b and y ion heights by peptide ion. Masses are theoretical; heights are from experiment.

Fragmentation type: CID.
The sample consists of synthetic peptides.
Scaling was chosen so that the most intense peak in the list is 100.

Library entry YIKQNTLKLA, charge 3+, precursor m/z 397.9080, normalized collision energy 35
166.121[1] = y3^2+
203.128[2] = b3^2+
203.139[2] = y2
222.663[1] = y4^2+
267.158[1] = b4^2+
273.186[2] = y5^2+
277.155[14] = b2
324.179[2] = b5^2+
330.208[1] = y6^2+
331.234[6] = y3
374.703[12] = b6^2+
394.237[1] = y7^2+
405.250[2] = b3
431.245[1] = b7^2+
444.318[21] = y4
458.285[100] = y8^2+
495.293[1] = b8^2+
514.827[31] = y9^2+
533.308[2] = b4
545.366[3] = y5
551.835[5] = b9^2+
647.351[2] = b5
659.409[1] = y6
748.399[1] = b6
787.467[1] = y7
861.483[1] = b7
989.578[1] = b8

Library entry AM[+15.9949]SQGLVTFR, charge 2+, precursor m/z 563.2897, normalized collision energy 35
175.119[2] = y1
219.080[19] = b2
306.112[5] = b3
318.197[1] = y5^2+
322.187[14] = y2
423.235[60] = y3
434.170[9] = b4
454.253[2] = y8^2+
491.192[3] = b5
522.303[46] = y4
527.771[9] = y9^2+
604.276[14] = b6
635.388[9] = y5
692.409[47] = y6
703.344[28] = b7
804.392[7] = b8
820.468[17] = y7
907.500[100] = y8
951.460[5] = b9
1054.535[1] = y9

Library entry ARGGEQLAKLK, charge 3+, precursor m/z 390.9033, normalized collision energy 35
143.087[1] = b3^2+
147.113[6] = y1
171.598[1] = b4^2+
228.146[5] = b2
230.168[6] = y4^2+
236.119[13] = b5^2+
260.197[13] = y2
285.167[1] = b3
286.710[16] = y5^2+
300.148[22] = b6^2+
342.188[52] = b4
350.739[11] = y6^2+
356.690[14] = b7^2+
388.292[1] = y3
456.257[3] = b9^2+
459.329[100] = y4
471.231[43] = b5
472.282[14] = y9^2+
512.799[15] = b10^2+
572.413[46] = y5
599.290[52] = b6
700.472[1] = y6
712.374[5] = b7
783.411[4] = b8
911.506[1] = b9
943.557[1] = y9

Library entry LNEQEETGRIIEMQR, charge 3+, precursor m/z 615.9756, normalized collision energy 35
175.119[2] = y1
228.134[7] = b2
282.134[1] = y4^2+
303.178[3] = y2
357.177[9] = b3
395.218[7] = y6^2+
434.218[9] = y3
473.269[3] = y7^2+
485.235[11] = b4
529.249[23] = b9^2+
552.303[30] = y9^2+
563.261[29] = y4
585.791[29] = b10^2+
642.333[9] = b11^2+
676.345[13] = y5
681.346[31] = y11^2+
706.854[6] = b12^2+
743.321[5] = b6
745.375[49] = y12^2+
772.375[5] = b13^2+
789.429[8] = y6
809.896[100] = y13^2+
836.404[5] = b14^2+
844.368[7] = b7
866.918[31] = y14^2+
901.390[5] = b8
945.530[1] = y7
1002.551[4] = y8
1057.491[2] = b9
1103.599[3] = y9
1283.659[1] = b11

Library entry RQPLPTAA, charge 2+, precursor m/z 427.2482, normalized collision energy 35
161.092[5] = y2
248.156[1] = b4^2+
262.140[1] = y3
285.167[4] = b2
296.682[1] = b5^2+
347.206[2] = b6^2+
359.193[30] = y4
382.220[1] = b3
382.724[100] = b7^2+
472.277[1] = y5
495.304[35] = b4
569.329[4] = y6
592.357[1] = b5
693.404[15] = b6
697.388[1] = y7
764.441[3] = b7

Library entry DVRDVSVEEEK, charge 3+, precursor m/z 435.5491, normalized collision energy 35
147.113[4] = y1
186.106[1] = b3^2+
203.103[1] = y3^2+
215.103[7] = b2
243.619[10] = b4^2+
267.624[4] = y4^2+
276.155[8] = y2
293.153[15] = b5^2+
317.158[49] = y5^2+
336.669[30] = b6^2+
360.674[32] = y6^2+
371.204[3] = b3
386.203[24] = b7^2+
405.198[15] = y3
410.208[4] = y7^2+
450.725[8] = b8^2+
486.231[13] = b4
515.246[7] = b9^2+
534.241[100] = y4
545.772[30] = y9^2+
579.767[8] = b10^2+
585.299[30] = b5
595.307[2] = y10^2+
633.309[46] = y5
672.331[30] = b6
720.341[29] = y6
771.400[7] = b7
819.409[1] = y7
900.442[1] = b8
1029.485[1] = b9

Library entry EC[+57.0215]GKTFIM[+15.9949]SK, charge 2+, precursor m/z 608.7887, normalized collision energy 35
234.145[11] = y2
290.081[17] = b2
347.102[14] = b3
362.160[2] = b6^2+
381.180[20] = y3
464.252[14] = y8^2+
475.197[8] = b4
494.264[29] = y4
544.267[100] = y9^2+
641.333[25] = y5
723.313[7] = b6
742.380[61] = y6
836.397[7] = b7
870.475[5] = y7
927.497[38] = y8
983.432[5] = b8
1070.464[19] = b9
1087.527[12] = y9

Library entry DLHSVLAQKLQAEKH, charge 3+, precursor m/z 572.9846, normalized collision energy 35
207.111[1] = y3^2+
227.108[1] = b4^2+
229.118[4] = b2
284.172[10] = y2
333.184[1] = b6^2+
363.201[10] = y6^2+
366.177[34] = b3
413.214[4] = y3
427.248[4] = y7^2+
453.209[13] = b4
484.251[15] = y4
491.277[66] = y8^2+
526.796[19] = y9^2+
552.278[40] = b5
553.322[43] = b10^2+
583.338[23] = y10^2+
612.310[13] = y5
617.351[10] = b11^2+
632.872[39] = y11^2+
652.870[5] = b12^2+
665.362[30] = b6
676.388[100] = y12^2+
717.391[77] = b13^2+
725.394[34] = y6
736.399[28] = b7
744.918[58] = y13^2+
781.438[69] = b14^2+
801.460[7] = y14^2+
853.489[7] = y7
864.457[26] = b8
981.548[3] = y8
992.552[6] = b9
1052.585[1] = y9
1105.636[5] = b10
1165.669[1] = y10
1233.695[8] = b11
1264.737[1] = y11
1304.732[4] = b12
1433.775[3] = b13

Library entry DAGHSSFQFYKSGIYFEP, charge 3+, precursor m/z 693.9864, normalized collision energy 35
244.093[1] = b3
245.113[1] = y2
278.112[1] = b6^2+
351.646[1] = b7^2+
381.152[1] = b4
392.182[1] = y3
415.675[1] = b8^2+
468.184[1] = b5
470.742[1] = y8^2+
489.209[1] = b9^2+
552.274[1] = y9^2+
555.216[1] = b6
555.245[1] = y4
570.741[2] = b10^2+
625.808[1] = y10^2+
634.788[1] = b11^2+
668.329[1] = y5
678.304[1] = b12^2+
702.284[1] = b7
706.815[1] = b13^2+
725.350[1] = y6
763.357[7] = b14^2+
763.372[7] = y12^2+
812.383[1] = y7
830.343[1] = b8
844.889[12] = b15^2+
850.404[1] = y14^2+
918.423[18] = b16^2+
918.933[18] = y15^2+
940.477[1] = y8
947.444[1] = y16^2+
977.411[1] = b9
982.944[100] = b17^2+
982.963[100] = y17^2+
1103.541[1] = y9
1140.474[2] = b10
1250.609[1] = y10
1268.569[1] = b11
1355.601[1] = b12
1378.668[1] = y11
1525.707[1] = b14
1525.736[1] = y12

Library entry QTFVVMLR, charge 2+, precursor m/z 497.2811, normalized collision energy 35
175.119[7] = y1
230.114[7] = b2
288.203[21] = y2
309.194[1] = y5^2+
377.182[10] = b3
382.728[12] = y6^2+
419.243[83] = y3
476.250[7] = b4
518.312[100] = y4
575.319[2] = b5
617.380[24] = y5
706.359[2] = b6
764.449[27] = y6
819.443[2] = b7
865.496[3] = y7

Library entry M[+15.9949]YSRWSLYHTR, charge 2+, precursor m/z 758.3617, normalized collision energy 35
276.167[6] = y2
311.106[5] = b2
345.190[1] = y5^2+
370.663[2] = b5^2+
398.138[4] = b3
413.226[9] = y3
414.179[3] = b6^2+
470.721[1] = b7^2+
481.746[1] = y7^2+
552.253[2] = b8^2+
554.239[16] = b4
576.289[13] = y4
603.312[6] = y9^2+
620.782[7] = b9^2+
671.306[10] = b10^2+
684.844[7] = y10^2+
689.373[7] = y5
740.318[100] = b5
776.405[8] = y6
827.350[1] = b6
940.435[2] = b7
962.484[25] = y7
1103.498[9] = b8
1118.585[1] = y8
1205.617[1] = y9
1240.557[4] = b9
1341.604[19] = b10

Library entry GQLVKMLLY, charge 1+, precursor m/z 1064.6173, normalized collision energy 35
295.165[1] = y2
299.171[1] = b3
398.240[4] = b4
408.249[1] = y3
526.335[3] = b5
539.290[1] = y4
657.375[14] = b6
667.385[7] = y5
766.453[2] = y6
770.459[36] = b7
879.537[2] = y7
883.543[100] = b8
1007.596[1] = y8

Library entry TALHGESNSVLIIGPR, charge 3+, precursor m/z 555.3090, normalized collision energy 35
165.100[1] = y3^2+
173.092[20] = b2
175.119[2] = y1
212.121[1] = b4^2+
221.642[1] = y4^2+
272.172[7] = y2
278.184[3] = y5^2+
286.176[1] = b3
305.153[1] = b6^2+
329.193[60] = y3
334.726[7] = y6^2+
384.261[2] = y7^2+
405.691[1] = b8^2+
423.235[2] = b4
442.277[40] = y4
449.207[5] = b9^2+
480.257[8] = b5
484.798[6] = y9^2+
498.741[26] = b10^2+
528.314[3] = y10^2+
555.283[1] = b11^2+
555.361[1] = y5
609.299[3] = b6
611.825[32] = b12^2+
621.346[1] = y12^2+
668.367[100] = b13^2+
668.445[100] = y6
696.878[12] = b14^2+
745.404[1] = b15^2+
746.418[2] = y14^2+
767.514[3] = y7
810.374[1] = b8
854.546[1] = y8
897.406[3] = b9
968.589[1] = y9
996.474[6] = b10
1055.621[1] = y10
1109.559[4] = b11
1222.643[2] = b12